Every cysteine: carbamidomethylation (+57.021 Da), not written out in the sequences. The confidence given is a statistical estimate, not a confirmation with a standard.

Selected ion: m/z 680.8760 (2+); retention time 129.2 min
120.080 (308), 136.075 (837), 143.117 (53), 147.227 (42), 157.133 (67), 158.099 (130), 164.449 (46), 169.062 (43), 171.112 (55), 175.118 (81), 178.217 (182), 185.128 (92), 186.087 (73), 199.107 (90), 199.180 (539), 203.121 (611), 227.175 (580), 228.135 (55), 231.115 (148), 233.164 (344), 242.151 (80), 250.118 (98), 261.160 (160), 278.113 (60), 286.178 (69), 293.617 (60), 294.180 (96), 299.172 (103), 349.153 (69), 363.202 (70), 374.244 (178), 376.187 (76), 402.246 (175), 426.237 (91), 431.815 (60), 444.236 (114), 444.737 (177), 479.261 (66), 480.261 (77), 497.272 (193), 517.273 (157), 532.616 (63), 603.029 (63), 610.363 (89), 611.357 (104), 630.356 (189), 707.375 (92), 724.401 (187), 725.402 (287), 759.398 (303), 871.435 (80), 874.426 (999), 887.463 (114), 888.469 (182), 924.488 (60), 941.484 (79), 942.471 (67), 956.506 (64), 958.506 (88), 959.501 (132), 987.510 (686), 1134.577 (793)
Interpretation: ILFIDEIDAVGR
Estimated probability: 99%
Modified residues: none | Monoisotopic mass: 1359.7398 Da | Intensity explained: 52% | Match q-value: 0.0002 | Organism: Homo sapiens | Cleavage: one end was not made by the enzyme
Marked peaks:
* 120.080 = immonium F
* 143.117 = int AV-CO
* 171.112 = int AV
* 175.118 = y1
* 199.180 = a2
* 227.175 = b2
* 228.135 = int AVG
* 233.164 = int LF-CO
* 261.160 = int LF
* 374.244 = b3
* 376.187 = int FID
* 402.246 = y4
* 517.273 = y5
* 630.356 = y6
* 759.398 = y7
* 874.426 = y8
* 959.501 = b8
* 987.510 = y9
* 1134.577 = y10

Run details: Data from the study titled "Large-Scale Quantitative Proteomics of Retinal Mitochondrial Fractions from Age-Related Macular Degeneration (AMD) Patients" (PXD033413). Taxon: Homo sapiens. Digestion: trypsin. Spectra were acquired on Orbitrap Fusion Lumos.